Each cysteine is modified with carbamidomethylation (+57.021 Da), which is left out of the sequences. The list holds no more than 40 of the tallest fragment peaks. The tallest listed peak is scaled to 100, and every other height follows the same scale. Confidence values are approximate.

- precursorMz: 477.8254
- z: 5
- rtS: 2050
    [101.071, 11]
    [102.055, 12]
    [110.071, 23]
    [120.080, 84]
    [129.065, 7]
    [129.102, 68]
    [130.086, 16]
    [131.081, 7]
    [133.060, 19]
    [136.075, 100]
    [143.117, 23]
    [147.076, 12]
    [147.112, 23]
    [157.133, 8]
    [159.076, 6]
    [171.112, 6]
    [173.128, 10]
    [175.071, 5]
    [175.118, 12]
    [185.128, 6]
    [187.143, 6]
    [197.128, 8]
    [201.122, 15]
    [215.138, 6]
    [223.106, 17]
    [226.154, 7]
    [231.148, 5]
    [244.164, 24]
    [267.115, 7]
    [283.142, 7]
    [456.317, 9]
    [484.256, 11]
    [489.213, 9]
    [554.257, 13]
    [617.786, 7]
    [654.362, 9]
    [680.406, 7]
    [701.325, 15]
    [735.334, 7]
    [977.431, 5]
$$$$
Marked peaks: 147.112 (y1 +K); 244.164 (y2 +P); 735.334 (y6); 977.431 (y8 +NQ); 617.786 (y11^2 +SAV); 554.257 (b4); 701.325 (b5 +F); 129.102 (y1-H2O); 130.086 (y1-NH3); 226.154 (y2-H2O); 131.081 (int(SA-CO)); 143.117 (int(AV-CO)); 147.076 (int(SS-CO)); 159.076 (int(SA)); 171.112 (int(AV)); 173.128 (int(LS-CO)); 175.071 (int(SS)); 201.122 (int(LS)); 101.071 (Q immonium); 110.071 (H immonium); 120.080 (F immonium); 136.075 (Y immonium)
ID: KYFDFLSSYSAVNQGHCHPK
Reliability: fairly high
Modified residues: only the fixed ones | Calculated mass: 2384.1008 Da | Mass error: -4.3 ppm | Bonds covered: 7 of 19 | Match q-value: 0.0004 | Observed mass: 2384.091 Da | Residues whose order the peaks leave open: K1-D4, L6-Y9, S10-V12, N13-Q14, G15-H18

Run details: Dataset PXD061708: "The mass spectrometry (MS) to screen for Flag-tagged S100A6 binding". Species sampled: Homo sapiens. Sample details: strain: HEK-293T; material: cell lysate; treatment: anti-Flag pull-down of Flag-S100A6; genotype: overexpression of Flag-S100A6; extract: anti-Flag immunoprecipitate, SDS-PAGE gel band. The enzyme used for digestion was trypsin. Run on Q Exactive, fragmented with HCD.